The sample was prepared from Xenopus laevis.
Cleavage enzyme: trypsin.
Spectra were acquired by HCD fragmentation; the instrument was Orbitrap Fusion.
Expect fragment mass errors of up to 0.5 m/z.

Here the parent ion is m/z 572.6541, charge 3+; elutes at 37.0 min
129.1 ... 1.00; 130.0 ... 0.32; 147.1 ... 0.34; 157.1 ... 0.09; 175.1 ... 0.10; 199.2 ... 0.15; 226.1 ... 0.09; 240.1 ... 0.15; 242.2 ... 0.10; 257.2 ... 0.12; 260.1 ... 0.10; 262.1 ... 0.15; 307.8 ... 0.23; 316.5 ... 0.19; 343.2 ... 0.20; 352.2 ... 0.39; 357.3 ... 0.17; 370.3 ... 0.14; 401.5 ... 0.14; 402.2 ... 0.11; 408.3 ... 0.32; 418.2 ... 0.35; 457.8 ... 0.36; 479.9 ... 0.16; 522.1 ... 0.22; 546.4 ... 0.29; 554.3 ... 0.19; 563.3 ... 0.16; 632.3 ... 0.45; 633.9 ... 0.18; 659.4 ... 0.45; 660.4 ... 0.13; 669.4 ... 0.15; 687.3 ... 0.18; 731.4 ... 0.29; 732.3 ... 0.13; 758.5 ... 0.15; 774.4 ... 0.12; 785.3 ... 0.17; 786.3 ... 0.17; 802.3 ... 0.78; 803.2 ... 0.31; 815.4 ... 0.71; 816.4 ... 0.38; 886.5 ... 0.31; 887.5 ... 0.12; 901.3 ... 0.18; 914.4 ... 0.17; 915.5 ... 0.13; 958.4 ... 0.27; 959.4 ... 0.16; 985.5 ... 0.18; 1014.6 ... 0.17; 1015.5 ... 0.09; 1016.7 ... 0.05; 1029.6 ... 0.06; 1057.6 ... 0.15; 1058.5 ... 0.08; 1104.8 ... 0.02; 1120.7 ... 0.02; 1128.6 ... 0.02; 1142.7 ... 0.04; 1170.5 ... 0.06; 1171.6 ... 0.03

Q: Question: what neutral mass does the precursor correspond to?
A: 1714.940 Da, found by subtracting 1.00728 from the m/z and multiplying the difference by 3.

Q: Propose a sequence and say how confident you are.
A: DMRQTVAVGVIKGVDK
Confidence in the match: high
Also possible: n/a

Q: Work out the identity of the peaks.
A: y1-H2O 129.1 | b7 802.3 | y8 815.4 | y6 659.4 | b5 632.3 | y8 iso1 816.4 | y9^2 457.8 | y4 418.2 | y1 147.1 | y8^2 408.3 | b7 iso1 803.2 | y5 546.4 | b6 731.4 | b9 958.4 | y3-H2O 343.2 | b8 901.3 | y10 985.5 | b7-NH3 or b15^2 785.3 | y9 914.4 | b9^2 479.9 | b9 iso1 959.4 | y2 262.1 | b10 1057.6 | b13-H2O^2 669.4 | y7 758.5 | b6 iso1 732.3 | y6 iso1 660.4 | a7 774.4 | b10 iso1 1058.5 | b11 1170.5 | a11 1142.7 | b11 iso1 1171.6

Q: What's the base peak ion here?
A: That's y1-H2O at m/z 129.1, in other words the last residue (K), charge 1+ after loss of water.

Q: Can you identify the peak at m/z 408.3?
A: m/z 408.3 is identified as y8^2, representing the last 8 residues (GVIKGVDK), charge 2+.

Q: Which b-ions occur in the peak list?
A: b5, b6, b7, b8, b9, b10 and b11.